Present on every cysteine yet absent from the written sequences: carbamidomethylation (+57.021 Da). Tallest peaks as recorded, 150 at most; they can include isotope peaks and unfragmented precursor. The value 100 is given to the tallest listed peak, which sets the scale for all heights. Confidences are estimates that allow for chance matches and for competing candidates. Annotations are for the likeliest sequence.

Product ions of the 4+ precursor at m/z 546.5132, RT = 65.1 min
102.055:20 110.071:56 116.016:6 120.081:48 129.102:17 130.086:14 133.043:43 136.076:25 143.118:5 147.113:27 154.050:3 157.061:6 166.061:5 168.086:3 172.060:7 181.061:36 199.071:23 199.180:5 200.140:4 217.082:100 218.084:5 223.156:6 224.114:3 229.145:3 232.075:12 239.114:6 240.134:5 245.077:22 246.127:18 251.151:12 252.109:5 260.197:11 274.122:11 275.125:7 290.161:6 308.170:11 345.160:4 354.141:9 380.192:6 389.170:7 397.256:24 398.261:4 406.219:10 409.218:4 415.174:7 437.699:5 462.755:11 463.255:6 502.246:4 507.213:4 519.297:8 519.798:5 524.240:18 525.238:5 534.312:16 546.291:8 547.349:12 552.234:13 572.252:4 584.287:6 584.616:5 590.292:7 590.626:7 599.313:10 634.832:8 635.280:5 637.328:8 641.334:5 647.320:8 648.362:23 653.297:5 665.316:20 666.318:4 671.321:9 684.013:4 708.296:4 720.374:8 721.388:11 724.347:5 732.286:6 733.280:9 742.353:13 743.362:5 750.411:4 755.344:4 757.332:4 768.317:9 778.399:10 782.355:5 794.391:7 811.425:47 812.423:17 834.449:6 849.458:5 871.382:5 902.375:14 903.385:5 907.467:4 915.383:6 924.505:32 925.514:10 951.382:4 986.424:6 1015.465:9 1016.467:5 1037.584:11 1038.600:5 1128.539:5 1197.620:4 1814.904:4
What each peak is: 147.113 (y1) | 260.197 (y2) | 397.256 (y3) | 534.312 (y4) | 648.362 (y5) | 811.425 (y6) | 406.219 (y6^2) | 924.505 (y7) | 462.755 (y7^2) | 1037.584 (y8) | 519.297 (y8^2) | 1197.620 (y9) | 599.313 (y9^2) | 634.832 (y10^2) | 590.292 (y14^3) | 245.077 (b2) | 552.234 (b5) | 653.297 (b6) | 768.317 (b7) | 915.383 (b8) | 986.424 (b9) | 129.102 (y1-H2O) | 130.086 (y1-NH3) | 794.391 (y6-NH3) | 907.467 (y7-NH3) | 635.280 (b6-H2O) | 217.082 (a2) | 223.156 (int(LH-CO)) | 224.114 (int(NH-CO)) | 232.075 (int(AC)) | 239.114 (int(HT)) | 246.127 (int(CL-CO)) | 251.151 (int(LH)) | 252.109 (int(NH)) | 274.122 (int(CL)) | 275.125 (int(HH)) | 308.170 (int(GLH)) | 345.160 (int(ACL)) | 354.141 (int(HTD)) | 389.170 (int(NHH)) | 409.218 (int(GLHT)) | 415.174 (int(YNH)) | 102.055 (immonium E) | 110.071 (immonium H) | 120.081 (immonium F) | 133.043 (immonium C(cam)) | 136.076 (immonium Y) | 218.084 (a2 iso1) | 398.261 (y3 iso1) | 463.255 (y7^2 iso1) | 519.798 (y8^2 iso1) | 590.626 (y14^3 iso1) | 812.423 (y6 iso1) | 925.514 (y7 iso1)
Peptide: DEGLHTDFACLLYNHHIK
Match confidence: 99%
Modifications: only the fixed ones | Formula: C97H143N27O29S | Error: -1.3 ppm | Explained intensity: 67% | Bond coverage: 15 of 17 | Precursor neutral mass: 2182.024 Da | Residues the ladder does not order: D1-E2, G3-L4

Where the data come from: Experimental condition: organism: Blastocrithidia nonstop; strain: p57; material: cells; extract: tryptic peptides (FASP). Protease for the digest: trypsin. Precursors were fragmented using HCD; instrument: LTQ Orbitrap Elite.